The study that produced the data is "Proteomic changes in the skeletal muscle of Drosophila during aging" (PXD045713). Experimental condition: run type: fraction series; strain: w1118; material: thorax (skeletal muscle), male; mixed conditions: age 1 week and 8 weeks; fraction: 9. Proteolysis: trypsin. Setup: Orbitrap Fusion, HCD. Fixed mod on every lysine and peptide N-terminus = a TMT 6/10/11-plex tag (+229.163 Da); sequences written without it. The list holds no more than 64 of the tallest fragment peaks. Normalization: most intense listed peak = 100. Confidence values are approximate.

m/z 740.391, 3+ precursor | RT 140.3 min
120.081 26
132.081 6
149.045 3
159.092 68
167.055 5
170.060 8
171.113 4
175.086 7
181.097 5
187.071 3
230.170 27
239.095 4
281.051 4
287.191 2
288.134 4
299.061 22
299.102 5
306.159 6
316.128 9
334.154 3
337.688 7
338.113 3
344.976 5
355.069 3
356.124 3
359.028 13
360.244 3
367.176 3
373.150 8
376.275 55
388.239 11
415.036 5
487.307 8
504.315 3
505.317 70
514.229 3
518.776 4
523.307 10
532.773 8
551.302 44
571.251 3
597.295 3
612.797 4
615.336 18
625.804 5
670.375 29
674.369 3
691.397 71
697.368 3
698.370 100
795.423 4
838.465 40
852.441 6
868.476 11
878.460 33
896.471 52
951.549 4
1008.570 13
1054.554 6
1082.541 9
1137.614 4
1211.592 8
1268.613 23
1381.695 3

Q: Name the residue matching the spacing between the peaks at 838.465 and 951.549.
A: Gap of 113.084 observed, consistent with residue mass 113.084 for leucine or isoleucine (L/I).

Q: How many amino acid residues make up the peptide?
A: Its length is 14 residues.

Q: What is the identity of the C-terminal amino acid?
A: Lysine, i.e. K.

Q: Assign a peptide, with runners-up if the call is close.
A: GTYFPTWEGLFWEK
Probability: 0.99

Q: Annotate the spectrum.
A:
mz,ion
120.081,imm F
159.092,imm W
171.113,int GL
187.071,int EG
230.170,whole tag
287.191,b1
288.134,int TW
306.159,int FW-CO
316.128,int WE
334.154,int FW
337.688,y3-NH3 2+
360.244,a2
373.150,int WEG
376.275,y1
388.239,b2
487.307,y2-H2O
505.317,y2
514.229,int PTWE
523.307,a3
551.302,b3
571.251,int PTWEG
670.375,a4
674.369,y3-NH3
691.397,y3
698.370,b4
795.423,b5
838.465,y4
868.476,a6
878.460,b6-H2O
896.471,b6
951.549,y5
1008.570,y6
1054.554,a7
1082.541,b7
1137.614,y7
1211.592,b8
1268.613,b9
1381.695,b10

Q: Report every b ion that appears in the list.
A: b1, b2, b3, b4, b5, b6, b7, b8, b9 and b10.

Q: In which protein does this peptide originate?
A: Pre-mRNA-processing-splicing factor 8 (Prp8, A1Z8U0), residues 1552 to 1565.

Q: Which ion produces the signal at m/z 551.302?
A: At m/z 551.302 the ion is b3, which denotes the first 3 residues (GTY), charge 1+.

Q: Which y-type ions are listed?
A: y1, y2, y3, y4, y5, y6 and y7.